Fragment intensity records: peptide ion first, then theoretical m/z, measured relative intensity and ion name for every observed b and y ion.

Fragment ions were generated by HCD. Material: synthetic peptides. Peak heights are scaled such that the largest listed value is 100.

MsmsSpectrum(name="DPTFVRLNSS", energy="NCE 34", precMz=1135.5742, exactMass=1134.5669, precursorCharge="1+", mzs=np.array([314.135, 461.203, 560.271, 576.310, 675.378, 716.373, 822.447, 923.495, 1020.547, 1030.532]), intensities=np.array([1, 2, 2, 1, 1, 1, 1, 1, 100, 1]), label=["b3", "b4", "b5", "y5", "y6", "b6", "y7", "y8", "y9", "b9"])

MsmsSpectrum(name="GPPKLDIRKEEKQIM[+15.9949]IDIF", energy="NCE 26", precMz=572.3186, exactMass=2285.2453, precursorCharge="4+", mzs=np.array([155.081, 166.086, 252.134, 279.170, 380.229, 394.197, 439.266, 493.313, 507.291, 544.986, 560.311, 567.835, 593.998, 608.340, 631.692, 632.356, 670.035, 696.404, 707.729, 711.398, 760.433, 816.975, 890.493, 947.035, 1004.548]), intensities=np.array([4, 91, 1, 4, 1, 1, 1, 1, 1, 1, 2, 2, 5, 18, 9, 5, 85, 1, 100, 1, 1, 1, 1, 1, 5]), label=["b2", "y1", "b3", "y2", "b4", "y3", "b8²⁺", "b5", "b13³⁺", "b14³⁺", "y13³⁺", "b10²⁺", "b15³⁺", "b6", "b16³⁺", "b11²⁺", "b17³⁺", "b12²⁺", "b18³⁺", "y17³⁺", "b13²⁺", "b14²⁺", "b15²⁺", "b16²⁺", "b17²⁺"])

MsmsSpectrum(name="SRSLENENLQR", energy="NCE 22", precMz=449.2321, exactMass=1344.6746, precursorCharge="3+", mzs=np.array([175.119, 208.634, 244.140, 265.656, 287.153, 303.178, 330.177, 331.172, 344.175, 387.199, 408.696, 416.262, 444.257, 451.720, 465.717, 522.259, 530.305, 573.299, 659.347, 687.342, 773.390, 816.385, 930.428]), intensities=np.array([11, 21, 4, 7, 11, 40, 4, 7, 9, 8, 17, 49, 36, 1, 5, 6, 100, 48, 14, 37, 8, 15, 7]), label=["y1", "y3²⁺", "b2", "y4²⁺", "b5²⁺", "y2", "y5²⁺", "b3", "b6²⁺", "y6²⁺", "b7²⁺", "y3", "b4", "y7²⁺", "b8²⁺", "b9²⁺", "y4", "b5", "y5", "b6", "y6", "b7", "b8"])

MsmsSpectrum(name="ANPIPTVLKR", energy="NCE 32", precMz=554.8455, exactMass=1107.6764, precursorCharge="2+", mzs=np.array([175.119, 186.087, 283.140, 303.214, 357.237, 396.224, 413.779, 416.298, 462.305, 515.366, 519.327, 616.414, 713.467, 826.551, 923.604]), intensities=np.array([4, 20, 20, 1, 26, 4, 1, 1, 15, 1, 1, 2, 100, 3, 19]), label=["y1", "b2", "b3", "y2", "y6²⁺", "b4", "y7²⁺", "y3", "y8²⁺", "y4", "y9²⁺", "y5", "y6", "y7", "y8"])

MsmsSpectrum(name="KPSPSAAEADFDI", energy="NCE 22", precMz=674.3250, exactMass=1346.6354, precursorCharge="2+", mzs=np.array([132.102, 226.155, 247.129, 313.187, 384.698, 394.197, 410.240, 420.217, 477.730, 497.272, 509.224, 551.264, 568.309, 580.261, 608.778, 639.346, 709.304, 768.389, 780.341, 839.426, 954.453, 1035.463, 1101.521, 1122.495, 1216.548]), intensities=np.array([11, 5, 45, 4, 2, 11, 1, 2, 18, 1, 4, 15, 7, 5, 100, 11, 3, 17, 2, 16, 31, 2, 33, 1, 20]), label=["y1", "b2", "y2", "b3", "b8²⁺", "y3", "b4", "b9²⁺", "b10²⁺", "b5", "y4", "b11²⁺", "b6", "y5", "b12²⁺", "b7", "y6", "b8", "y7", "b9", "b10", "y10", "b11", "y11", "b12"])

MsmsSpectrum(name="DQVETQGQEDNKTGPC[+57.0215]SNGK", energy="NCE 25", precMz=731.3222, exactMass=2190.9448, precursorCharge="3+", mzs=np.array([204.134, 244.093, 331.650, 343.161, 360.161, 405.209, 410.685, 472.204, 474.732, 531.753, 573.251, 589.267, 653.788, 662.293, 701.310, 717.818, 719.314, 737.326, 746.328, 758.332, 810.358, 820.362, 860.881, 886.390, 925.403, 948.457, 974.937, 1015.433, 1062.500, 1177.527]), intensities=np.array([1, 72, 1, 20, 1, 1, 1, 7, 1, 2, 2, 3, 4, 3, 2, 3, 6, 1, 29, 1, 13, 4, 50, 1, 100, 1, 99, 1, 2, 1]), label=["y2", "b2", "y6²⁺", "b3", "y7²⁺", "y4", "y8²⁺", "b4", "y9²⁺", "y10²⁺", "b5", "y11²⁺", "y12²⁺", "y6", "b6", "y13²⁺", "y7", "b13²⁺", "y14²⁺", "b7", "y15²⁺", "y8", "y16²⁺", "b8", "y17²⁺", "y9", "y18²⁺", "b9", "y10", "y11"])

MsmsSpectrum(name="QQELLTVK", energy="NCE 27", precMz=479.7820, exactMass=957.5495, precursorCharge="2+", mzs=np.array([147.113, 230.660, 246.181, 257.124, 287.202, 347.229, 351.723, 386.167, 415.753, 460.313, 499.251, 573.397, 612.335, 702.440, 713.383, 812.451, 830.498]), intensities=np.array([53, 1, 34, 9, 1, 100, 1, 2, 2, 85, 1, 36, 1, 55, 1, 1, 4]), label=["y1", "y4²⁺", "y2", "b2", "y5²⁺", "y3", "y6²⁺", "b3", "y7²⁺", "y4", "b4", "y5", "b5", "y6", "b6", "b7", "y7"])

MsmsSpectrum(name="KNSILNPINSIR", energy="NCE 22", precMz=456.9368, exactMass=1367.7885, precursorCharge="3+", mzs=np.array([175.119, 222.134, 243.145, 245.143, 278.676, 288.203, 330.177, 335.698, 350.211, 375.235, 384.224, 407.233, 440.766, 443.261, 489.278, 541.304, 556.345, 602.362, 670.388, 699.415, 767.441, 813.458, 880.525]), intensities=np.array([2, 1, 1, 1, 2, 1, 1, 9, 39, 7, 18, 5, 1, 11, 100, 1, 13, 8, 58, 19, 2, 2, 1]), label=["y1", "b4²⁺", "b2", "y4²⁺", "b5²⁺", "y2", "b3", "b6²⁺", "y6²⁺", "y3", "b7²⁺", "y7²⁺", "b8²⁺", "b4", "y4", "b10²⁺", "b5", "y5", "b6", "y6", "b7", "y7", "b8"])

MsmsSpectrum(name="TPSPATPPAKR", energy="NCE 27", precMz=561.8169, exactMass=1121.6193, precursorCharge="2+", mzs=np.array([175.119, 199.108, 284.682, 286.140, 335.206, 383.193, 419.251, 454.230, 462.767, 471.304, 511.293, 555.277, 568.357, 669.404, 740.441, 837.494, 924.526, 948.515]), intensities=np.array([11, 42, 2, 28, 5, 2, 79, 4, 100, 2, 39, 17, 63, 17, 14, 76, 37, 4]), label=["y1", "b2", "y5²⁺", "b3", "y6²⁺", "b4", "y8²⁺", "b5", "y9²⁺", "y4", "y10²⁺", "b6", "y5", "y6", "y7", "y8", "y9", "b10"])

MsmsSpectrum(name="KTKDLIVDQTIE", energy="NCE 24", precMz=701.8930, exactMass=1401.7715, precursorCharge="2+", mzs=np.array([148.060, 230.150, 261.145, 358.245, 362.192, 457.271, 473.272, 490.251, 521.301, 571.824, 586.356, 605.278, 628.366, 699.440, 704.346, 798.508, 817.430, 913.535, 930.514, 1041.594, 1142.642, 1173.636, 1255.726, 1274.684]), intensities=np.array([17, 3, 44, 5, 13, 2, 7, 16, 9, 80, 16, 8, 100, 43, 10, 38, 5, 29, 5, 20, 36, 2, 5, 4]), label=["y1", "b2", "y2", "b3", "y3", "b8²⁺", "b4", "y4", "b9²⁺", "b10²⁺", "b5", "y5", "b11²⁺", "b6", "y6", "b7", "y7", "b8", "y8", "b9", "b10", "y10", "b11", "y11"])